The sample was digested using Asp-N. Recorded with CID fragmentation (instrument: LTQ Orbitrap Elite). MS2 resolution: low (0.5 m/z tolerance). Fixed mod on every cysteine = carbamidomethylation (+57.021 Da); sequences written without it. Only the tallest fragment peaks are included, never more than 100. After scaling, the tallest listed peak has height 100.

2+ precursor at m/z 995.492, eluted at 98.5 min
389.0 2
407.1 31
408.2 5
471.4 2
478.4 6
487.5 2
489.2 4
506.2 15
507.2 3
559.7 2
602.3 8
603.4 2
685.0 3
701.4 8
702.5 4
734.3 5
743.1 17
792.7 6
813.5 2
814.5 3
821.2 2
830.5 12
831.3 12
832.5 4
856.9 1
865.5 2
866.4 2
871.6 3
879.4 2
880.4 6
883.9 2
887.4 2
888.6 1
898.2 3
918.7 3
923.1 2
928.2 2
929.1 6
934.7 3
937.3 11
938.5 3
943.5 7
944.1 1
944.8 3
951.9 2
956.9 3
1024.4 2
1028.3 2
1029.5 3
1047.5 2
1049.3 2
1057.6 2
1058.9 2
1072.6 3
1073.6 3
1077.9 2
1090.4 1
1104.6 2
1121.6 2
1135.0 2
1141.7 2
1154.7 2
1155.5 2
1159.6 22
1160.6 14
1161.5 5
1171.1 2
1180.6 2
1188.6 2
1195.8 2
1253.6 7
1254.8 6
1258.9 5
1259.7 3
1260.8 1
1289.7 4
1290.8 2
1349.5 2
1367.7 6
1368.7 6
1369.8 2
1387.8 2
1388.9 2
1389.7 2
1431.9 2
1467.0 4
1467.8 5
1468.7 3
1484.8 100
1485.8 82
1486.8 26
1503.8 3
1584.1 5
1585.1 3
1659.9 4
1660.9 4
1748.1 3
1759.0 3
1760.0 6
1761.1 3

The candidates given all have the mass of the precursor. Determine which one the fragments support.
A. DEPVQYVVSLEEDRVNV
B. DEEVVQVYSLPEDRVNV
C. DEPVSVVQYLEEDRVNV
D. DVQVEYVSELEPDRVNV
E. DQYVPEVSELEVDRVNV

E, which is DQYVPEVSELEVDRVNV.

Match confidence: 99%
Ions assigned:
ion	m/z
b3+	407.1
b3+ 13C	408.2
a4+	478.4
y4+	487.5
b4-NH3+	489.2
b4+	506.2
b4+ 13C	507.2
y5+	602.3
y6+	701.4
y6+ 13C	702.5
y13++	743.1
b7-NH3+	814.5
y7+	830.5
y8+	943.5
b9-H2O+	1029.5
b9+	1047.5
y9+	1072.6
y10+	1159.6
b10+	1160.6
b10+ 13C	1161.5
b11+	1289.7
b11+ 13C	1290.8
y13-NH3+	1467.8
y13-NH3+ 13C	1468.7
y13+	1484.8
y13+ 13C	1485.8
b13+	1503.8
b14+	1659.9
b14+ 13C	1660.9
b15+	1759.0